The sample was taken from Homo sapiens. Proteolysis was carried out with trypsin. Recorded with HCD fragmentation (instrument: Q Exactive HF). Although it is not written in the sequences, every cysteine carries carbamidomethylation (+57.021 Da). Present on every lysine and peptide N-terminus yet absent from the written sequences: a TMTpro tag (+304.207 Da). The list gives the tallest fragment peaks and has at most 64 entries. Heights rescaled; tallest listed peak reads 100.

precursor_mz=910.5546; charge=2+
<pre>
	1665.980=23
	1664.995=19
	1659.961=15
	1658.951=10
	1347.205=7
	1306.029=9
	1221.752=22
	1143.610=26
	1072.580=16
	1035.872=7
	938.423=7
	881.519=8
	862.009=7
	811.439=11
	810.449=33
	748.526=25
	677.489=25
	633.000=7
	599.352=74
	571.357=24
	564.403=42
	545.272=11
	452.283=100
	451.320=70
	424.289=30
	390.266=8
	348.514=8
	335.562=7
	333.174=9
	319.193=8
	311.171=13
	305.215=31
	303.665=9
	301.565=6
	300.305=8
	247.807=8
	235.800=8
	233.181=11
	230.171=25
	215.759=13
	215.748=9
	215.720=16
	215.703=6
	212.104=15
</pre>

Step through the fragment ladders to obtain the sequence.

Taking the precursor at m/z 910.5546 with its charge of 2+, we get a neutral mass of 1819.095 Da.

Stepping through the y ions from the C-terminus, beginning from water plus a proton (19.018):
y1 451.320: +432.302 = K(+304.21)
y2 564.403: +113.083 = L/I
y3 677.489: +113.086 = L/I
y4 748.526: +71.037 = A
y 1221.752: +473.226 = an unresolved gap
The whole peptide (MH+) lies 598.35 above the last y ion, matching tentatively F + F, after taking off the terminal +304.21

Series: b; read from: N-terminus; start: a proton (1.007):
b1 452.283: +451.276 = F with the terminal +304.21
b2 599.352: +147.069 = F
b4 810.449: +211.097 = possibly N + P (order not shown)
b6 1072.580: +262.131 = possibly V + Y (order not shown)
b7 1143.610: +71.030 = A
Last b ion to MH+ minus water: 658.48 = an unresolved gap

These steps get as far as FF[211.097][262.131]ALLK, leaving the gaps open. Each L may be isoleucine.

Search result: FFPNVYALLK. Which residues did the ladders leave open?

The gap of 211.097 is PN, calculated 211.096.
The gap of 262.131 is VY, calculated 262.132.
Calculated mass 1819.089 Da; observed 1819.095 Da.

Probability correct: 99%
Explained peaks: 212.104 (internal PN), 305.215 (whole tag), 311.171 (internal PNV), 424.289 (a1), 451.320 (y1), 452.283 (b1), 545.272 (internal PNVYA), 564.403 (y2), 571.357 (a2), 599.352 (b2), 677.489 (y3), 748.526 (y4), 810.449 (b4), 1072.580 (b6), 1143.610 (b7), 1221.752 (y8)